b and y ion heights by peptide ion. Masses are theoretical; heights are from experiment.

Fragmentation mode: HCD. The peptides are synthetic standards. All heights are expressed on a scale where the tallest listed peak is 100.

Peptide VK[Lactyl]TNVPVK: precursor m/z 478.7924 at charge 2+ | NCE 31
147.113 [100] [y1] 246.181 [6] [y2] 258.145 [15] [b4^2]
300.192 [28] [b2] 343.234 [63] [y3] 429.258 [15] [y7^2]
442.302 [6] [y4] 515.282 [15] [b4] 556.345 [7] [y5]
614.351 [9] [b5] 657.393 [75] [y6] 711.404 [4] [b6]
810.472 [3] [b7] 857.509 [25] [y7]

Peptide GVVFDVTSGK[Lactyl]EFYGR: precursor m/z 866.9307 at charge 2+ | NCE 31
157.097 [95] [b2] 175.119 [64] [y1] 232.140 [41] [y2]
256.166 [78] [b3] 395.204 [28] [y3] 464.730 [1] [y7^2]
518.261 [19] [b5] 542.272 [32] [y4] 558.770 [2] [y9^2]
608.304 [4] [y10^2] 617.329 [11] [b6] 669.832 [4] [b12^2]
671.315 [31] [y5] 718.377 [9] [b7] 739.352 [1] [y12^2]
838.420 [1] [y14^2] 862.430 [4] [b9] 871.431 [17] [y6]
928.452 [61] [y7] 1015.484 [49] [y8] 1062.547 [1] [b10]
1116.532 [100] [y9] 1191.589 [2] [b11] 1215.600 [41] [y10]
1330.627 [47] [y11] 1338.658 [7] [b12] 1477.696 [29] [y12]
1576.764 [2] [y13]

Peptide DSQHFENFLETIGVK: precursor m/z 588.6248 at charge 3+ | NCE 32
147.113 [38] [y1] 203.066 [5] [b2] 234.596 [1] [b4^2]
246.181 [12] [y2] 259.171 [2] [y5^2] 303.203 [40] [y3]
372.651 [1] [b6^2] 380.234 [5] [y7^2] 416.287 [18] [y4]
429.672 [10] [b7^2] 468.184 [14] [b4] 503.207 [10] [b8^2]
517.334 [38] [y5] 615.252 [15] [b5] 646.377 [100] [y6]
744.295 [27] [b6] 759.461 [61] [y7] 824.920 [1] [y14^2]
858.338 [56] [b7] 906.529 [4] [y8] 1005.406 [47] [b8]
1118.490 [1] [b9]